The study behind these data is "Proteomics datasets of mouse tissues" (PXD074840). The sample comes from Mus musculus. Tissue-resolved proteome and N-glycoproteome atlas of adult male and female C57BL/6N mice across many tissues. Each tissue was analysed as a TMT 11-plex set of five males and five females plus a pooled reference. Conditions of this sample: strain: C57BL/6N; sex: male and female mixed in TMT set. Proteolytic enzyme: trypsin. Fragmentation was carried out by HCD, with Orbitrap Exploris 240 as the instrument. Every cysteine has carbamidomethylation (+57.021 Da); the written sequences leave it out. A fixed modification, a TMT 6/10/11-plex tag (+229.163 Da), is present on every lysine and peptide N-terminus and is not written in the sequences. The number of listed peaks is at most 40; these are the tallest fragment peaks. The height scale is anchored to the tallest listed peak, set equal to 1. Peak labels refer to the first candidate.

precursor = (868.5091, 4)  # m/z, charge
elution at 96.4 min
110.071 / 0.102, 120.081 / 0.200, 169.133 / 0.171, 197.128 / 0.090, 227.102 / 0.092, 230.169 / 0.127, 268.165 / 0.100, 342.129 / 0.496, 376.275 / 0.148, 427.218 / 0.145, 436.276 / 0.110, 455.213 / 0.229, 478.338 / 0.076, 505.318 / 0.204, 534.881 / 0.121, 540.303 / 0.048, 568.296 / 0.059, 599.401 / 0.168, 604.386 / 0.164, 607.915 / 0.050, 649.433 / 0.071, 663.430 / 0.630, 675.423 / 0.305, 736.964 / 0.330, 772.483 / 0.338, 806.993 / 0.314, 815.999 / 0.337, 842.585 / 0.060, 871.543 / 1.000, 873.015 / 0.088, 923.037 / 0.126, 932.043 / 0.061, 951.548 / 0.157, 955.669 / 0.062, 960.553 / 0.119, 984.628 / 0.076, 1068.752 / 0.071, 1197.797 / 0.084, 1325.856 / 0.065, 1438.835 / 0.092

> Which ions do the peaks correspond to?
376.275 is y1, 505.318 is y2, 604.386 is y3, 675.423 is y4, 871.543 is y6, 436.276 is y6^2+, 984.628 is y7, 1438.835 is y11, 842.585 is b4, 955.669 is b5, 478.338 is b5^2+, 1068.752 is b6, 534.881 is b6^2+, 1197.797 is b7, 599.401 is b7^2+, 1325.856 is b8, 663.430 is b8^2+, 736.964 is b9^2+, 772.483 is b10^2+, 815.999 is b11^2+, 932.043 is b13^2+, 960.553 is b14^2+, 806.993 is b11-H2O^2+, 923.037 is b13-H2O^2+, 951.548 is b14-H2O^2+, 169.133 is int(PV-CO), 197.128 is int(PV), 227.102 is int(PE), 268.165 is int(GIP), 342.129 is int(PED), 455.213 is int(IPED), 568.296 is int(PEDII), 120.081 is imm. F, 230.169 is whole tag

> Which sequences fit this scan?
- KAIALLEQFASMTGIPEDIIPVAVEK 99%

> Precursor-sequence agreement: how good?
With a calculated m/z of 868.5092, the error comes to -0.2 ppm.